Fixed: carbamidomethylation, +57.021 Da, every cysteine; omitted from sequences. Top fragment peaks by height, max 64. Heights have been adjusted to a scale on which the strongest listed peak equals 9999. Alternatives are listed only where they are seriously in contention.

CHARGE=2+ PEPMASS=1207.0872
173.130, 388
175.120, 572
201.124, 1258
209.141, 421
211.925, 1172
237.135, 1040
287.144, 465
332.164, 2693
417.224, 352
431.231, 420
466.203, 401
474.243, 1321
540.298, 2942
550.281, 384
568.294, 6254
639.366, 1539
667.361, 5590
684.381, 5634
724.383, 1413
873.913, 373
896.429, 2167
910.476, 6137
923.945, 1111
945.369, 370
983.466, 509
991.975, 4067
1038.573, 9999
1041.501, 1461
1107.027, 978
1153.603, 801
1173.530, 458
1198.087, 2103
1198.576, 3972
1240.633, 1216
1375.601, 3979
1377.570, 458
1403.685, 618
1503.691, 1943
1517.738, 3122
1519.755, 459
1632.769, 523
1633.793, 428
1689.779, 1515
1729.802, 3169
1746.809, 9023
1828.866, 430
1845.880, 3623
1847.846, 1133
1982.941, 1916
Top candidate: SLMVHVGGDNYSDKPEPLGGGGAR, probability 99%
Mods: none
Elemental formula: C102H161N31O35S
Calculated monoisotopic mass: 2412.1492 Da
Error: +4.4 ppm
Intensity explained: 94%
Bond coverage: 17 of 23
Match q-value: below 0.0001
Protein match: Superoxide dismutase [Cu-Zn] (sodC, P15453)
Residues: 143-166
Ions assigned: y11 (1038.573); y18 (1746.809); b5 (568.294); y10 (910.476); y8 (684.381); b6 (667.361); y20++ (991.975); b13 (1375.601); p-NH3++ (1198.576); y19 (1845.880); b16 (1729.802); y15 (1517.738); a5 (540.298); b3 (332.164); b9 (896.429); p-H2O++ (1198.087); b14 (1503.691); y20 (1982.941); a6 (639.366); y17 (1689.779); y21++ (1041.501); b7 (724.383); y6 (474.243); b2 (201.124); y13 (1240.633); int VH (237.135); y22++ (1107.027); y12 (1153.603); y14 (1403.685); y1 (175.120); y16 (1632.769); y20-NH3++ (983.466); b11 (1173.530); y19-NH3 (1828.866); int VH-CO (209.141); b4 (431.231); a2 (173.130); b5-H2O (550.281); y18++ (873.913); y5 (417.224)

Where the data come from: Sampled organism(s): Brucella abortus. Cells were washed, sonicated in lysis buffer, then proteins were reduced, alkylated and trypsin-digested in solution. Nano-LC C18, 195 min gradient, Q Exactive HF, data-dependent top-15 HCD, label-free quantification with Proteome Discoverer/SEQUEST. Recorded for this sample: strain: 104-M; material: cells. The protease used was trypsin.